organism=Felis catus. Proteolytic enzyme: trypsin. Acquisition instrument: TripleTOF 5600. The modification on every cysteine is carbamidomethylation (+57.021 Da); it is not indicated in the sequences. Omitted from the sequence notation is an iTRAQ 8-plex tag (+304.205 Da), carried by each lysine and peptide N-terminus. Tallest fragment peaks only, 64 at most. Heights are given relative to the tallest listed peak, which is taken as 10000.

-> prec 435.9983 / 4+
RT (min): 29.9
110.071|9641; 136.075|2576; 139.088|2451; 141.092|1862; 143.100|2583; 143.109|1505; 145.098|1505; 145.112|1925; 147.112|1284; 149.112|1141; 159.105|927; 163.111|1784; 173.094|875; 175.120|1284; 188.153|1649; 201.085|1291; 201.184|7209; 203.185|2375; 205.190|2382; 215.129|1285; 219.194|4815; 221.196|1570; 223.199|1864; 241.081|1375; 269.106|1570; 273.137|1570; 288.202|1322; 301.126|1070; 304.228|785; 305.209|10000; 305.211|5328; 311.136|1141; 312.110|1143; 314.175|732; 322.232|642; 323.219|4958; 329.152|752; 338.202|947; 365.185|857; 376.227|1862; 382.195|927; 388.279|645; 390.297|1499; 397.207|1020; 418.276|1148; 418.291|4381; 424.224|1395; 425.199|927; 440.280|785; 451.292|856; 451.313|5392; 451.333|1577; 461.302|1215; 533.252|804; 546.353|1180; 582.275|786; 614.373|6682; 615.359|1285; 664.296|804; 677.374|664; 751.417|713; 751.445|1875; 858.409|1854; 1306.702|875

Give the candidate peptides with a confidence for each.
LQEALMHYK
Probability correct: 90%

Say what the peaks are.
110.07: Imm-H, 136.08: Imm-Y, 305.21: tag ion, 376.23: y3^2, 390.30: a1, 418.29: b1, 451.31: y1, 546.35: b2, 614.37: y2, 751.45: y3, 1306.70: y8-NH3

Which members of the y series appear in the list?
y1, y2 and y3.

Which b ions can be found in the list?
b1 and b2.

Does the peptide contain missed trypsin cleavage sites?
None.